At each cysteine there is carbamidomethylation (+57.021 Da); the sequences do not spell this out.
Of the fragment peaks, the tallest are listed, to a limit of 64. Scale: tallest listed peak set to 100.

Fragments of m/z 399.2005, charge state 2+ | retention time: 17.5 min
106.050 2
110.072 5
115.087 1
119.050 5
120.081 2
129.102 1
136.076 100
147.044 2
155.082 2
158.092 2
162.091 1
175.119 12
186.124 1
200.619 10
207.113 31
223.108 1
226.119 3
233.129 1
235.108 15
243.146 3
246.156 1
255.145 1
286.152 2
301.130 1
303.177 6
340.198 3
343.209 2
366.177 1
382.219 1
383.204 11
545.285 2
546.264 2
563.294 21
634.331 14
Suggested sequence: YAYPGAR [high]
Theoretical neutral mass: 796.3868 Da
Error: -0.4 ppm
Matched intensity: 87%
Bonds covered: 6 of 6
Protein's organism: Homo sapiens
Measured neutral mass: 796.386 Da
Termini: one end was not made by the enzyme
Order not shown by the fragments: none
Peaks accounted for:
136.076,immonium Y
207.113,a2
563.294,y5
235.108,b2
634.331,y6
175.119,y1
383.204,y4-NH3
200.619,y4(2+)
303.177,y3
226.119,internal PGA
158.092,y1-NH3
546.264,y5-NH3
155.082,internal PG
286.152,y3-NH3
382.219,y4-H2O
246.156,y2

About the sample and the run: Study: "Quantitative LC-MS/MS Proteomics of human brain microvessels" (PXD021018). The sample originates from Homo sapiens. Sample details: material: brain microvessels; extract: tryptic peptides (FASP). Peptides were generated by digestion with trypsin. Instrument used: Q Exactive HF. Fragmentation used: HCD.